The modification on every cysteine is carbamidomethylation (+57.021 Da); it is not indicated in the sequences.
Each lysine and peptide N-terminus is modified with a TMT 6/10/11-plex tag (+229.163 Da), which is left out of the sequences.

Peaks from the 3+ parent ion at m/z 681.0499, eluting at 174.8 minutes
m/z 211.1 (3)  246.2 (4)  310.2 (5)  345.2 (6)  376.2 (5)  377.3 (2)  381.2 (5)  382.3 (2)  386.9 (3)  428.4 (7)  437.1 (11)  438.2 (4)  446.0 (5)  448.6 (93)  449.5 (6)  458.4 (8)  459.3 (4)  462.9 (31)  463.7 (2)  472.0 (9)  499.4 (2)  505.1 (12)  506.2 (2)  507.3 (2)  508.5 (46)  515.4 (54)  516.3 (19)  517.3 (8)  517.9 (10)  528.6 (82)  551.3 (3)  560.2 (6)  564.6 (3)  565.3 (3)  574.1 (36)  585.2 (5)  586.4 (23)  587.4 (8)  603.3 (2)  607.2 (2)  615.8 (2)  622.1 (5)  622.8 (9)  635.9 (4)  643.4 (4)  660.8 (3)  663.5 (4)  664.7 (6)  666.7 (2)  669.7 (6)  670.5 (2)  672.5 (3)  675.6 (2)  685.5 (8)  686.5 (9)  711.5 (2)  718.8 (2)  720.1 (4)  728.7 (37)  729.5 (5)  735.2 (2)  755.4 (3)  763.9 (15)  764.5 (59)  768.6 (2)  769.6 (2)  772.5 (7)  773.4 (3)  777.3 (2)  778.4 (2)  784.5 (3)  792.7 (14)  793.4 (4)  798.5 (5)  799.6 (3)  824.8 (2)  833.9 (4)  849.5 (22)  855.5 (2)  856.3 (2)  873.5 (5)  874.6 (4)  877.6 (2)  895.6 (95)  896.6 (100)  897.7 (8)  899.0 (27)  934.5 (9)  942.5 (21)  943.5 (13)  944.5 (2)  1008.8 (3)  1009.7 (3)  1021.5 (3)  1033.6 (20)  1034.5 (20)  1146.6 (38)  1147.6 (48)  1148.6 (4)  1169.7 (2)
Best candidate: LGENETCIPIVAGIVAR
Estimated confidence: high
Other possibilities: -
Theoretical neutral mass: 2040.1241 Da; Precursor mass error: +1.9 ppm; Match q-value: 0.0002; Protein: Mitochondrial glutathione transporter SLC25A40 (SLC25A40, Q8TBP6); Taxon: Homo sapiens; Observed mass: 2040.128 Da; Stretches of unproven order: L1-N4
Fragment ions: y2 = 246.2, y3 = 345.2, y4 = 458.4, y5 = 515.4, y6 = 586.4, y7 = 685.5, y8 = 798.5, y9 = 895.6, y9^2+ = 448.6, y10 = 1008.8, y10^2+ = 505.1, b4 = 643.4, b5 = 772.5, b6 = 873.5, b7 = 1033.6, b8 = 1146.6, b8^2+ = 574.1, b11^2+ = 728.7, b12^2+ = 763.9, b13^2+ = 792.7, b16^2+ = 934.5, b14^2+ or y16^2+ = 849.5, y5 iso1 = 516.3, y6 iso1 = 587.4, b5 iso1 = 773.4, y8 iso1 = 799.6

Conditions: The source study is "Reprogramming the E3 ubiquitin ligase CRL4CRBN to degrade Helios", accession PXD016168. Taxonomy: Homo sapiens. Conditions of this sample: run type: fraction series; strain: Jurkat; material: cells; health: T-cell acute lymphoblastic leukemia cell line; time: 4 hours; tmt channels: vehicle (DMSO) x3, ALV1 1 µM, ALV2 1 µM; fraction: 9. Peptides were generated by digestion with trypsin. The measurements used Orbitrap Fusion Lumos as the mass spectrometer and CID for fragmentation. Expect fragment mass errors of up to 0.5 m/z.